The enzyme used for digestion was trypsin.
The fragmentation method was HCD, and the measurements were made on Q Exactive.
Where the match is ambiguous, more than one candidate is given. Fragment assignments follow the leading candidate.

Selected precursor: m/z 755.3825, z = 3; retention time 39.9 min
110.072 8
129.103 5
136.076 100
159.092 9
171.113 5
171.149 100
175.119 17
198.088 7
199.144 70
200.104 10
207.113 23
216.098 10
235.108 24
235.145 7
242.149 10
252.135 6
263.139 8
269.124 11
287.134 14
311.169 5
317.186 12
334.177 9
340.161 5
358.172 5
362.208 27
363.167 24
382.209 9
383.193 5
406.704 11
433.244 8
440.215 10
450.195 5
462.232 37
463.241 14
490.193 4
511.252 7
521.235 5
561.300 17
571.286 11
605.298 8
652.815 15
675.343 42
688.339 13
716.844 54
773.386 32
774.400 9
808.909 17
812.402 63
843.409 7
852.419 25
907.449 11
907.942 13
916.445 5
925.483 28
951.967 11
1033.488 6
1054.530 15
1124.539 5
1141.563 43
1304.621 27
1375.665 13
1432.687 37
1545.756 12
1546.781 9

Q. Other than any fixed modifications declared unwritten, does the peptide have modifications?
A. No, there is none to report.

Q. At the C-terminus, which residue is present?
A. Arginine, symbol R.

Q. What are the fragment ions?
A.
175.119	y1
462.232	y4
675.343	y6
812.402	y7
406.704	y7(2+)
925.483	y8
463.241	y8(2+)
1054.530	y9
1141.563	y10
571.286	y10(2+)
1304.621	y11
652.815	y11(2+)
1375.665	y12
688.339	y12(2+)
1432.687	y13
716.844	y13(2+)
1545.756	y14
773.386	y14(2+)
808.909	y15(2+)
916.445	y17(2+)
951.967	y18(2+)
1033.488	y19(2+)
199.144	b2
362.208	b3
433.244	b4
561.300	b5
852.419	b16(2+)
287.134	y2-NH3
358.172	y3-NH3
1124.539	y10-NH3
907.449	y17-H2O(2+)
907.942	y17-NH3(2+)
843.409	b16-H2O(2+)
171.149	a2
171.113	LG internal
198.088	QS-H2O internal
200.104	AQ internal
207.113	YA-CO internal
216.098	QS internal
235.108	YA internal
235.145	VY-CO internal
242.149	ALG internal
263.139	VY internal
334.177	VYA internal
363.167	YAQ internal
450.195	YAQS internal
110.072	imm H
136.076	imm Y

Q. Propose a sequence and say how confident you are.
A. VVYAQSALGAYSEIHNVSAER 0.99

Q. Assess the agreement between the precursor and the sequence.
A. Error +1.0 ppm vs. calculated m/z 755.3817.

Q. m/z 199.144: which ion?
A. Ion: b2. m/z: 199.144. Corresponds to the first 2 residues (VV), charge 1+.